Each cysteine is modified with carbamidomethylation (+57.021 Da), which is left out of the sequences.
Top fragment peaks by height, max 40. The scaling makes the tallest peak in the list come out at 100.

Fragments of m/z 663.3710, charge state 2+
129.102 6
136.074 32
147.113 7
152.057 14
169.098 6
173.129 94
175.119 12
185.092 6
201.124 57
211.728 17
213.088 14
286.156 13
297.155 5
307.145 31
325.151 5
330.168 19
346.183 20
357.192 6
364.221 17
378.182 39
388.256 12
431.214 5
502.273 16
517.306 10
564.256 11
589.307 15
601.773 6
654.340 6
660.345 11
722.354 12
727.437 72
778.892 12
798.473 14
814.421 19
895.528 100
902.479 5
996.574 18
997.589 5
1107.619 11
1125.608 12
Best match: SLETPAPIEGLAK
Match probability: 0.99
Calculated monoisotopic mass: 1324.7238 Da | Precursor mass error: +2.7 ppm | Matched intensity: 56% | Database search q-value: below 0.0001 | Measured neutral mass: 1324.727 Da
Identified fragments: 895.528 y(9), 173.129 a(2), 727.437 y(7), 201.124 b(2), 330.168 b(3), 996.574 y(10), 364.221 y(7)^2+, 798.473 y(8), 1125.608 y(11), 388.256 y(4), 147.113 y(1), 129.102 y(1)-H2O, 169.098 PA internal, 431.214 b(4)

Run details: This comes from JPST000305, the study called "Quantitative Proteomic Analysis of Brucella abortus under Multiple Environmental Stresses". The origin of the sample is Brucella abortus. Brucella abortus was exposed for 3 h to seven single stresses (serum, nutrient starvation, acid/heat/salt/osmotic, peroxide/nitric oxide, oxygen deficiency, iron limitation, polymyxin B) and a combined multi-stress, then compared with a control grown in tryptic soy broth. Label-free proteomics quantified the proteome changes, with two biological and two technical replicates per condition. Sample details: strain: 104-M; material: cells. Enzymatic digestion was performed using trypsin. The mass spectrometer was Q Exactive.